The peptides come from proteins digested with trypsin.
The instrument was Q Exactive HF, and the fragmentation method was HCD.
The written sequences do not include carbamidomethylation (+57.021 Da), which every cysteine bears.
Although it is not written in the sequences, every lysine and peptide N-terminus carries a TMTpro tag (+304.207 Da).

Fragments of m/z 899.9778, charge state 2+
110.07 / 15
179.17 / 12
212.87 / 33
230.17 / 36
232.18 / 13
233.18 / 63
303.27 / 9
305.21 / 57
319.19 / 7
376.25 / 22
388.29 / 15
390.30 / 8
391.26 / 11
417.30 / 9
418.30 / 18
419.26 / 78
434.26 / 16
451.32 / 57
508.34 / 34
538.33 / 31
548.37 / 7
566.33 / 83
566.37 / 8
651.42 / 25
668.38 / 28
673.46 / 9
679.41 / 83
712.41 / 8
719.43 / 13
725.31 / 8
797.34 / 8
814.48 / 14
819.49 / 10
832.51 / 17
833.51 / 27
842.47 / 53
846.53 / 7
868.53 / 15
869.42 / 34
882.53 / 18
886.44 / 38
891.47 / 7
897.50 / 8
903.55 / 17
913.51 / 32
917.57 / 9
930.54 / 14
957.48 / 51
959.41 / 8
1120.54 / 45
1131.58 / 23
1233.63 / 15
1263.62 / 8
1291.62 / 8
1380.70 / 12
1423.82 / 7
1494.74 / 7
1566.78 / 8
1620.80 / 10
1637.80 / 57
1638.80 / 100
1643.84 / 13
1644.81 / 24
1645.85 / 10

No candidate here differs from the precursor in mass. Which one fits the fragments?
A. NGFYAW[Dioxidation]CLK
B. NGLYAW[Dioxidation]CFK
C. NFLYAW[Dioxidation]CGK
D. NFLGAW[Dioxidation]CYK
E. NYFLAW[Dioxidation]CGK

It's C: NFLYAW[Dioxidation]CGK. Matched b and y fragment ions: 3 for A, 3 for B, 15 for C, 7 for D and 11 for E.

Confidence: 90%
Peak labels:
* 305.21 = cleaved tag
* 391.26 = a1
* 419.26 = b1
* 451.32 = y1
* 508.34 = y2
* 538.33 = a2
* 566.33 = b2
* 651.42 = a3
* 668.38 = y3
* 679.41 = b3
* 814.48 = a4
* 842.47 = b4
* 869.42 = y4-NH3
* 886.44 = y4
* 913.51 = b5
* 957.48 = y5
* 1120.54 = y6
* 1131.58 = b6
* 1233.63 = y7
* 1263.62 = a7
* 1291.62 = b7
* 1380.70 = y8